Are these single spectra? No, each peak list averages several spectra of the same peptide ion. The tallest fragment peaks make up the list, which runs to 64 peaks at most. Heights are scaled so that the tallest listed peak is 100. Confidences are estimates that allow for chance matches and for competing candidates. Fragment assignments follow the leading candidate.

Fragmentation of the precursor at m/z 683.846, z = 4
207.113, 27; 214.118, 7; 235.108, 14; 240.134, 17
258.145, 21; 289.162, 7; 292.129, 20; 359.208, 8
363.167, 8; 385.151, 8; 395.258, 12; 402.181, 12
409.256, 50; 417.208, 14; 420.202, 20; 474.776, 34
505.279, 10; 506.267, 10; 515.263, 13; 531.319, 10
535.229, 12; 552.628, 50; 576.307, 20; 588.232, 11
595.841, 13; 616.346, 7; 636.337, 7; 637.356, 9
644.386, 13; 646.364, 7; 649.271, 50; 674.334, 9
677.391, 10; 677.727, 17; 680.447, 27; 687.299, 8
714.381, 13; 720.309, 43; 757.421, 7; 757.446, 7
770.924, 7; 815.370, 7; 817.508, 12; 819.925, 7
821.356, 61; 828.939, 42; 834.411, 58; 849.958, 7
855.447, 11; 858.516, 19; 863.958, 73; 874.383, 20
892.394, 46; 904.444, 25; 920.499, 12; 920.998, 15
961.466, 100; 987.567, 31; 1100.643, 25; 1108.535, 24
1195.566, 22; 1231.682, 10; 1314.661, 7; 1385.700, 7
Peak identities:
289.162	y2
402.181	y7-H2O++
420.202	y3
535.229	y4
649.271	y5
720.309	y6
819.925	b15-H2O++
821.356	y7
855.447	b16-H2O++
874.383	y8-H2O
892.394	y8
920.998	b17++
Interpretation: N(+0.98)VKPVHQMLHSVGLDALATANDMNR [strong, 90%]
PTMs: deamidation on N1; Bond coverage: 7 of 24; Organism: Escherichia coli; Order taken from the database: N1-L17, N24-R25

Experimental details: The biological material was derived from Escherichia coli. Dissociation method: HCD.